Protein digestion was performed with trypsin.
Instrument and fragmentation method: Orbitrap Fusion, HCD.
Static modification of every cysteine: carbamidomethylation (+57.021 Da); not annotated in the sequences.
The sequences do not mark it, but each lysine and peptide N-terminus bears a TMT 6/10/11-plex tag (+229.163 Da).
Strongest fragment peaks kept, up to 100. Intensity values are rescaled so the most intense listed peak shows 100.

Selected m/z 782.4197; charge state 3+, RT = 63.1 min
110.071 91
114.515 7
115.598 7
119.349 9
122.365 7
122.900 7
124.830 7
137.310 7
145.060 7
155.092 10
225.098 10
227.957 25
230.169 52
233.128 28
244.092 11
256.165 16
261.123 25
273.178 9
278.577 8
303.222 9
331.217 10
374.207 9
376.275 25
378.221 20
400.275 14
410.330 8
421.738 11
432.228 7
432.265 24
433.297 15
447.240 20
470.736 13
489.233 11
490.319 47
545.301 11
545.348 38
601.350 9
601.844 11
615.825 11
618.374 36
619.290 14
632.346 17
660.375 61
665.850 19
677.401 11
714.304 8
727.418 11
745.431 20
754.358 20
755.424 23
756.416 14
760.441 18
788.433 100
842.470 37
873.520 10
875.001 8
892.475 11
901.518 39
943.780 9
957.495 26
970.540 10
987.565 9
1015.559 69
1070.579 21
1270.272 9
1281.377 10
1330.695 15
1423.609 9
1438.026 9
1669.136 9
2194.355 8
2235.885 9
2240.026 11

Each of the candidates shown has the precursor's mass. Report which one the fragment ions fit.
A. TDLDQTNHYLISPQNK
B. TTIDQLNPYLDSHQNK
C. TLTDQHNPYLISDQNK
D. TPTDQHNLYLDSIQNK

The peptide is TTIDQLNPYLDSHQNK (B). Matched b and y ion counts: 4 for A, 17 for B, 7 for C and 4 for D.

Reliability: 99%
Labelled peaks: 376.275 (y1), 490.319 (y2), 618.374 (y3), 378.221 (y4²⁺), 842.470 (y5), 421.738 (y5²⁺), 957.495 (y6), 1070.579 (y7), 1330.695 (y9), 665.850 (y9²⁺), 331.217 (b1), 432.265 (b2), 545.348 (b3), 660.375 (b4), 788.433 (b5), 901.518 (b6), 1015.559 (b7), 601.350 (y3-NH3), 470.736 (y6-NH3²⁺), 303.222 (a1), 760.441 (a5), 873.520 (a6), 987.565 (a7), 225.098 (int(SH)), 233.128 (int(PY-CO)), 244.092 (int(DQ)), 261.123 (int(PY)), 374.207 (int(PYL)), 489.233 (int(PYLD)), 110.071 (imm. H), 230.169 (whole tag)